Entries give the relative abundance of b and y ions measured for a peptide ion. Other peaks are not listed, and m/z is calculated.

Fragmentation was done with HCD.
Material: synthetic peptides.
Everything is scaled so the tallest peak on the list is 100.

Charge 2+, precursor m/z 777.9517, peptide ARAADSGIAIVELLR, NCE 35
moz 175.119, int 63.82, ion y(1); moz 228.146, int 17.96, ion b(2); moz 288.203, int 7.32, ion y(2); moz 299.183, int 4.68, ion b(3)
moz 370.220, int 4.15, ion b(4); moz 371.696, int 2.99, ion b(8)(2+); moz 401.287, int 32.30, ion y(3); moz 407.214, int 18.09, ion b(9)(2+)
moz 463.756, int 18.18, ion b(10)(2+); moz 485.247, int 100.00, ion b(5); moz 513.291, int 12.50, ion b(11)(2+); moz 530.330, int 7.21, ion y(4)
moz 572.279, int 3.17, ion b(6); moz 577.812, int 5.46, ion b(12)(2+); moz 629.300, int 4.58, ion b(7); moz 629.398, int 10.17, ion y(5)
moz 634.354, int 1.20, ion b(13)(2+); moz 742.384, int 5.52, ion b(8); moz 742.482, int 6.57, ion y(6); moz 813.421, int 18.60, ion b(9)
moz 926.505, int 15.88, ion b(10); moz 983.625, int 13.02, ion y(9); moz 1025.574, int 6.83, ion b(11); moz 1070.657, int 63.87, ion y(10)
moz 1154.616, int 24.78, ion b(12); moz 1185.684, int 13.85, ion y(11); moz 1256.721, int 10.82, ion y(12); moz 1267.700, int 8.14, ion b(13)
moz 1327.758, int 22.77, ion y(13); moz 1380.785, int 10.41, ion b(14)

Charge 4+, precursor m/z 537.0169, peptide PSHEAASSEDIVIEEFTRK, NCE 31
moz 147.113, int 100.00, ion y(1); moz 185.092, int 29.37, ion b(2); moz 261.619, int 89.31, ion b(5)(2+); moz 297.138, int 22.33, ion b(6)(2+)
moz 322.151, int 12.78, ion b(3); moz 340.654, int 12.22, ion b(7)(2+); moz 404.262, int 14.67, ion y(3); moz 405.211, int 28.42, ion y(6)(2+)
moz 451.194, int 41.33, ion b(4); moz 460.245, int 14.72, ion y(11)(3+); moz 461.753, int 20.24, ion y(7)(2+); moz 489.256, int 17.93, ion y(12)(3+)
moz 506.204, int 68.36, ion b(10)(2+); moz 511.287, int 37.52, ion y(8)(2+); moz 522.231, int 47.90, ion b(5); moz 551.330, int 21.45, ion y(4)
moz 567.830, int 24.84, ion y(9)(2+); moz 593.268, int 60.06, ion b(6); moz 625.343, int 49.44, ion y(10)(2+); moz 654.325, int 35.52, ion y(17)(3+)
moz 680.373, int 61.38, ion y(5); moz 683.336, int 26.00, ion y(18)(3+); moz 689.864, int 23.17, ion y(11)(2+); moz 733.380, int 44.58, ion y(12)(2+)
moz 776.896, int 27.12, ion y(13)(2+); moz 809.415, int 99.46, ion y(6); moz 812.415, int 29.25, ion y(14)(2+); moz 922.499, int 79.79, ion y(7)
moz 1011.401, int 29.76, ion b(10); moz 1021.568, int 32.93, ion y(8)

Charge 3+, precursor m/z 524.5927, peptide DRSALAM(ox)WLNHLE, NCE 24
moz 148.060, int 10.42, ion y(1); moz 261.145, int 5.30, ion y(2); moz 272.148, int 0.85, ion b(5)(2+); moz 307.666, int 19.29, ion b(6)(2+)
moz 313.169, int 5.70, ion y(5)(2+); moz 359.167, int 0.72, ion b(3); moz 381.184, int 67.58, ion b(7)(2+); moz 398.203, int 13.89, ion y(3)
moz 406.208, int 22.58, ion y(6)(2+); moz 430.204, int 10.33, ion b(4); moz 474.224, int 27.47, ion b(8)(2+); moz 479.726, int 46.24, ion y(7)(2+)
moz 512.246, int 68.90, ion y(4); moz 515.245, int 13.15, ion y(8)(2+); moz 530.766, int 11.06, ion b(9)(2+); moz 543.289, int 37.23, ion b(5)
moz 571.787, int 1.24, ion y(9)(2+); moz 587.787, int 1.35, ion b(10)(2+); moz 614.326, int 100.00, ion b(6); moz 625.330, int 59.28, ion y(5)
moz 656.317, int 13.02, ion b(11)(2+); moz 712.859, int 12.05, ion b(12)(2+); moz 761.361, int 66.11, ion b(7); moz 811.410, int 87.55, ion y(6)
moz 947.440, int 18.84, ion b(8); moz 958.445, int 10.55, ion y(7); moz 1029.482, int 2.50, ion y(8)

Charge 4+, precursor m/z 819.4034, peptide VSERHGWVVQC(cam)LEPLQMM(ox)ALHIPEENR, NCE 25
moz 175.119, int 10.09, ion y(1); moz 289.162, int 5.53, ion y(2); moz 426.709, int 31.25, ion b(7)(2+); moz 447.725, int 3.76, ion y(7)(2+)
moz 476.243, int 55.27, ion b(8)(2+); moz 525.778, int 35.62, ion b(9)(2+); moz 565.617, int 8.84, ion y(14)(3+); moz 589.807, int 37.84, ion b(10)(2+)
moz 609.310, int 6.36, ion b(5); moz 613.303, int 4.97, ion y(10)(2+); moz 644.300, int 60.55, ion y(5); moz 666.332, int 4.81, ion b(6)
moz 669.822, int 45.90, ion b(11)(2+); moz 678.824, int 9.08, ion y(11)(2+); moz 726.364, int 26.39, ion b(12)(2+); moz 742.355, int 7.51, ion y(18)(3+)
moz 757.384, int 19.36, ion y(6); moz 790.886, int 61.08, ion b(13)(2+); moz 794.390, int 5.22, ion b(20)(3+); moz 799.395, int 13.20, ion y(13)(2+)
moz 839.412, int 8.96, ion b(14)(2+); moz 847.921, int 100.00, ion y(14)(2+); moz 852.411, int 16.69, ion b(7); moz 870.427, int 9.66, ion y(21)(3+)
moz 894.443, int 18.66, ion y(7); moz 912.443, int 32.67, ion y(15)(2+); moz 951.480, int 30.96, ion b(8); moz 968.985, int 25.32, ion y(16)(2+)
moz 1049.000, int 31.47, ion y(17)(2+); moz 1050.548, int 36.33, ion b(9); moz 1078.564, int 6.78, ion y(9); moz 1099.021, int 4.92, ion b(18)(2+)
moz 1113.029, int 13.05, ion y(18)(2+); moz 1162.563, int 12.22, ion y(19)(2+); moz 1178.607, int 9.93, ion b(10); moz 1225.599, int 6.56, ion y(10)

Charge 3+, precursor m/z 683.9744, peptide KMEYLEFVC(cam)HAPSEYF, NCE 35
moz 166.086, int 100.00, ion y(1); moz 260.143, int 4.32, ion b(2); moz 329.150, int 22.42, ion y(2); moz 389.185, int 5.72, ion b(3)
moz 552.249, int 3.68, ion b(4); moz 665.333, int 7.38, ion b(5); moz 669.305, int 20.76, ion b(10)(2+); moz 704.823, int 15.83, ion b(11)(2+)
moz 794.375, int 7.53, ion b(6); moz 796.865, int 4.92, ion b(13)(2+); moz 861.387, int 11.60, ion b(14)(2+); moz 941.444, int 4.14, ion b(7)
moz 1040.512, int 3.81, ion b(8); moz 1200.543, int 5.01, ion b(9); moz 1337.602, int 3.81, ion b(10); moz 1408.639, int 4.20, ion b(11)

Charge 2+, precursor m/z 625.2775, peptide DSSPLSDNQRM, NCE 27
moz 203.066, int 2.80, ion b(2); moz 387.151, int 3.18, ion b(4); moz 480.732, int 100.00, ion y(8)(2+); moz 500.235, int 4.13, ion b(5)
moz 524.248, int 24.74, ion y(9)(2+); moz 548.261, int 7.62, ion y(4); moz 663.288, int 12.79, ion y(5); moz 750.320, int 51.71, ion y(6)
moz 863.404, int 15.56, ion y(7); moz 960.457, int 46.70, ion y(8); moz 1047.489, int 6.70, ion y(9)

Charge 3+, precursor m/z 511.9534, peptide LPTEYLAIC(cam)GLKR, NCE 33
moz 175.119, int 42.88, ion y(1); moz 211.144, int 35.42, ion b(2); moz 303.214, int 9.40, ion y(2); moz 317.179, int 18.84, ion y(5)(2+)
moz 373.721, int 13.52, ion y(6)(2+); moz 409.239, int 19.99, ion y(7)(2+); moz 441.234, int 7.52, ion b(4); moz 465.781, int 22.79, ion y(8)(2+)
moz 473.319, int 47.10, ion y(4); moz 547.313, int 44.98, ion y(9)(2+); moz 604.298, int 26.15, ion b(5); moz 611.834, int 35.10, ion y(10)(2+)
moz 633.350, int 100.00, ion y(5); moz 662.358, int 75.78, ion y(11)(2+); moz 710.884, int 57.92, ion y(12)(2+); moz 746.434, int 39.34, ion y(6)
moz 788.419, int 14.70, ion b(7); moz 817.471, int 52.60, ion y(7); moz 930.555, int 18.96, ion y(8); moz 1093.619, int 8.32, ion y(9)

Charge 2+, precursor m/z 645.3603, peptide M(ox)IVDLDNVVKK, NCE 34
moz 147.113, int 18.65, ion y(1); moz 261.127, int 59.18, ion b(2); moz 275.208, int 33.06, ion y(2); moz 360.195, int 34.86, ion b(3)
moz 374.276, int 25.51, ion y(3); moz 408.253, int 1.80, ion y(7)(2+); moz 465.766, int 3.37, ion y(8)(2+); moz 473.345, int 5.59, ion y(4)
moz 475.222, int 12.45, ion b(4); moz 515.301, int 5.96, ion y(9)(2+); moz 571.843, int 2.06, ion y(10)(2+); moz 587.388, int 19.36, ion y(5)
moz 702.414, int 22.83, ion y(6); moz 815.499, int 29.05, ion y(7); moz 817.376, int 3.67, ion b(7); moz 916.444, int 4.52, ion b(8)
moz 930.525, int 74.02, ion y(8); moz 1029.594, int 100.00, ion y(9); moz 1142.678, int 8.95, ion y(10)

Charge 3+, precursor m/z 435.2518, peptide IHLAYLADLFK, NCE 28
moz 147.113, int 11.55, ion y(1); moz 251.150, int 25.90, ion b(2); moz 261.650, int 1.11, ion y(4)(2+); moz 294.181, int 29.83, ion y(2)
moz 297.168, int 3.96, ion y(5)(2+); moz 299.671, int 0.75, ion b(5)(2+); moz 353.710, int 2.75, ion y(6)(2+); moz 356.213, int 0.91, ion b(6)(2+)
moz 364.234, int 27.15, ion b(3); moz 407.265, int 25.83, ion y(3); moz 435.271, int 44.85, ion b(4); moz 522.292, int 48.73, ion y(4)
moz 527.303, int 2.67, ion y(9)(2+); moz 593.329, int 100.00, ion y(5); moz 598.335, int 88.62, ion b(5); moz 706.413, int 15.33, ion y(6)
moz 711.419, int 20.78, ion b(6); moz 782.456, int 1.14, ion b(7); moz 869.477, int 1.23, ion y(7); moz 897.483, int 1.67, ion b(8)
moz 940.514, int 0.33, ion y(8); moz 1010.567, int 0.25, ion b(9)

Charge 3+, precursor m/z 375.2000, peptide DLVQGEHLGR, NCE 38
moz 175.119, int 50.49, ion y(1); moz 229.118, int 29.88, ion b(2); moz 232.140, int 89.65, ion y(2); moz 241.645, int 53.08, ion y(4)(2+)
moz 306.167, int 3.08, ion y(5)(2+); moz 334.677, int 11.35, ion y(6)(2+); moz 345.224, int 100.00, ion y(3); moz 398.707, int 1.14, ion y(7)(2+)
moz 482.283, int 66.70, ion y(4); moz 611.326, int 16.13, ion y(5); moz 668.347, int 78.96, ion y(6); moz 779.368, int 13.02, ion b(7)
moz 796.406, int 13.56, ion y(7)